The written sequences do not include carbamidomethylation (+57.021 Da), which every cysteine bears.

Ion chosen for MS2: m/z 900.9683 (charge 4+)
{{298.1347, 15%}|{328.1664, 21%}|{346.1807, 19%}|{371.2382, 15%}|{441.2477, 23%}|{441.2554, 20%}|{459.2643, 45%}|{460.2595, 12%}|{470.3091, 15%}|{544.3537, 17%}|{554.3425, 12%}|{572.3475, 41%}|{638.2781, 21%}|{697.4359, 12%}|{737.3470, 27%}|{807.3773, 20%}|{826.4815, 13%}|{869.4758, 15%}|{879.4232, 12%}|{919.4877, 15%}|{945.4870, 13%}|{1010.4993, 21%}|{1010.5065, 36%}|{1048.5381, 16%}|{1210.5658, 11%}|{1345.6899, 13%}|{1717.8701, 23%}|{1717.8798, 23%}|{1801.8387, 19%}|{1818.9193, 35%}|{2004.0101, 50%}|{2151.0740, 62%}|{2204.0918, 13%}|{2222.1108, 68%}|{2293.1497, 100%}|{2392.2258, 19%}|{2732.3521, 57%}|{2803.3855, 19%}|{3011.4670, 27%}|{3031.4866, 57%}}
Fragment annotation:
- y3 +VPR, 371.24
- y4 +V, 470.31
- y6 +NL, 697.44
- y7 +E, 826.48
- y15, 1717.88
- y16 +T, 1818.92
- y17²⁺ +A, 945.49
- y18 +N, 2004.01
- y19 +F, 2151.07
- y20 +A, 2222.11
- y21 +A, 2293.15
- y22 +V, 2392.23
- y25 +PEN, 2732.35
- y26 +A, 2803.39
- y28³⁺ +PE, 1010.50
- b3 +MIT, 346.18
- b4 +I, 459.26
- b5 +I, 572.35
- b8 +PEA, 869.48
- y20-H2O, 2204.09
- y28-H2O, 3011.47
- b3-H2O, 328.17
- b4-H2O, 441.26
- b5-H2O, 554.34
- a5, 544.35
- int PEAPEN, 638.28
Candidates, best first: {"MITIIPEAPENVAAFNATGDVTKEDFENLVVPR": 0.99}
Chemical formula: C160H254N40O52S
Precursor mass error: +7.2 ppm
Explained intensity: 72%
Bonds covered: 17 of 32
Measured neutral mass: 3599.844 Da

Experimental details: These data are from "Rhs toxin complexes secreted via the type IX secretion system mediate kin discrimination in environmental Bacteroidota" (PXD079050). The sample under study is from Chryseobacterium nematophagum. Conditions of this sample: material: culture supernatant (secreted proteins); time: overnight culture; extract: TCA precipitation. For digestion, trypsin was used. Which instrument? timsTOF HT.